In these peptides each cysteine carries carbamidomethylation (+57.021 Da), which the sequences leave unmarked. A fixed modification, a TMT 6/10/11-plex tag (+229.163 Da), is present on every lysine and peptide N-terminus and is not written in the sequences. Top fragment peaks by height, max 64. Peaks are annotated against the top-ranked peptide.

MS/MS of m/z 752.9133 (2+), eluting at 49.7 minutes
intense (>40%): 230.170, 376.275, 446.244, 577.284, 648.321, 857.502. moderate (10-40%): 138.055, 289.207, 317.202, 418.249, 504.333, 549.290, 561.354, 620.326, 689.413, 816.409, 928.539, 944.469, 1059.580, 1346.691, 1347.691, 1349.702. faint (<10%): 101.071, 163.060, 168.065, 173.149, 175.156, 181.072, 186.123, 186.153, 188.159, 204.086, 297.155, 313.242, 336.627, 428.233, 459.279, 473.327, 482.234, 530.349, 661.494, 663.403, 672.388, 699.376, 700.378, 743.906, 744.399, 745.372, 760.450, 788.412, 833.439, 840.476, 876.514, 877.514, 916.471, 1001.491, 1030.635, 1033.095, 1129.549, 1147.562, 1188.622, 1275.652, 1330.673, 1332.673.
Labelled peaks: tag ion at 230.170 | y6+ at 857.502 | b3+ at 577.284 | b4+ at 648.321 | b2+ at 446.244 | y1+ at 376.275 | y3+ at 561.354 | b1+ at 317.202 | a4+ at 620.326 | y7+ at 928.539 | a3+ at 549.290 | a2+ at 418.249 | y4+ at 689.413 | b7+ at 944.469 | b6+ at 816.409 | y8+ at 1059.580 | a1+ at 289.207 | y2+ at 504.333 | y5+ at 760.450 | internal PAQ at 297.155 | y9+ at 1188.622 | y4-NH3+ at 672.388 | prec-NH3++ at 744.399 | prec-H2O++ at 743.906 | b8+ at 1001.491 | b9+ at 1129.549 | y6-NH3+ at 840.476 | b5+ at 745.372 | a6+ at 788.412 | a7+ at 916.471 | immonium Q at 101.071 | b2-H2O+ at 428.233 | internal PAQGQ at 482.234
Likeliest peptide: SEMAPAQGQK, 99%
Modifications: only the fixed ones
Calculated mass: 1503.8121 Da
Backbone bonds with an ion: 9 of 9
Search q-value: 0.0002
Source protein: Ribosome-binding protein 1 (Rrbp1, Q99PL5)
Position in protein: 803-812

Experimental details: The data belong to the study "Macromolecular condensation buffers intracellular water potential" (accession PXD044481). Sample source (organism): Mus musculus. Sample details: material: primary lung fibroblasts; tmt channels: control, hypoosmotic, hyperosmotic, low temperature, high temperature (duplicates) mixed in one run. Digestion protease: trypsin. Tandem mass spectra were obtained on Q Exactive by means of HCD fragmentation.